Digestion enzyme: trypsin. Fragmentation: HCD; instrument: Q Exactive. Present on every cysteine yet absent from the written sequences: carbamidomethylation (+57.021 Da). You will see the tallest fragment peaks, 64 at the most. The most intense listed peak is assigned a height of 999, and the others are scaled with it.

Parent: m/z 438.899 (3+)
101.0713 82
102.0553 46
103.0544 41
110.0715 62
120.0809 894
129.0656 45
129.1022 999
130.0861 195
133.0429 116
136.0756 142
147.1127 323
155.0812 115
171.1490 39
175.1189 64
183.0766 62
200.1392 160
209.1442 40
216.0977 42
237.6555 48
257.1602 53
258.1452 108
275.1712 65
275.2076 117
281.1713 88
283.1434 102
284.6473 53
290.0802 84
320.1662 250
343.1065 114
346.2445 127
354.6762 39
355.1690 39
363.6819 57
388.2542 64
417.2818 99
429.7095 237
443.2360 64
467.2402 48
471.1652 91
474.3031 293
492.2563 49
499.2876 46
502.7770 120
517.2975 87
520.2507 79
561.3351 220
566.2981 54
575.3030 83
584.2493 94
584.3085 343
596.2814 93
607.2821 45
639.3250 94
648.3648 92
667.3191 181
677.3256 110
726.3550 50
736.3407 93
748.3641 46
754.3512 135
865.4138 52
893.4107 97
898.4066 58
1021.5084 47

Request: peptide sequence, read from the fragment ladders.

With m/z 438.899 and charge 3+, the precursor has a neutral mass of 1313.675 Da.

y ions read from the C-terminal end; the starting point is water plus a proton (19.018):
y1 147.1127: +128.0949 = K
y2 275.2076: +128.0949 = K
y3 346.2445: +71.0369 = A
y4 417.2818: +71.0373 = A
y5 474.3031: +57.0213 = G
y6 561.3351: +87.0320 = S
y7 648.3648: +87.0297 = S
Going from the last y ion to the whole peptide (MH+): 666.32 = a stretch that the mass alone does not identify

Starting from a proton (1.007), the b series reads from the N-terminus:
b 467.2402: +466.2329 = a stretch that the mass alone does not identify
b 596.2814: +129.0412 = E
b 667.3191: +71.0377 = A
b 754.3512: +87.0321 = S
b 898.4066: +144.0554 = a gap, perhaps G + S

Putting the steps together: <466.2329>EASSGAAKK. This is not a full sequence.

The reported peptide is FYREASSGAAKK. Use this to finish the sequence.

- FYR: calculated 466.233, observed 466.2329
The whole peptide comes to 1313.673 Da, against 1313.675 measured.

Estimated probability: 99%
Fragment ions:
129.1022,y1-18
120.0809,Imm-F
584.3085,y11(2+)
147.1127,y1
474.3031,y5
561.3351,y6
130.0861,y1-17
667.3191,b5
200.1392,internal-AK
136.0756,Imm-Y
754.3512,b6
346.2445,y3
502.7770,y10(2+)
275.2076,y2
283.1434,a2
417.2818,y4
639.3250,a5
736.3407,b6-18
596.2814,b4
648.3648,y7
281.1713,y6(2+)
575.3030,y11-18(2+)
101.0713,internal-GA-28
520.2507,internal-YREA
898.4066,b8
726.3550,a6
237.6555,y5(2+)
467.2402,b3
102.0553,Imm-E
129.0656,internal-GA
216.0977,internal-SGA
209.1442,y4(2+)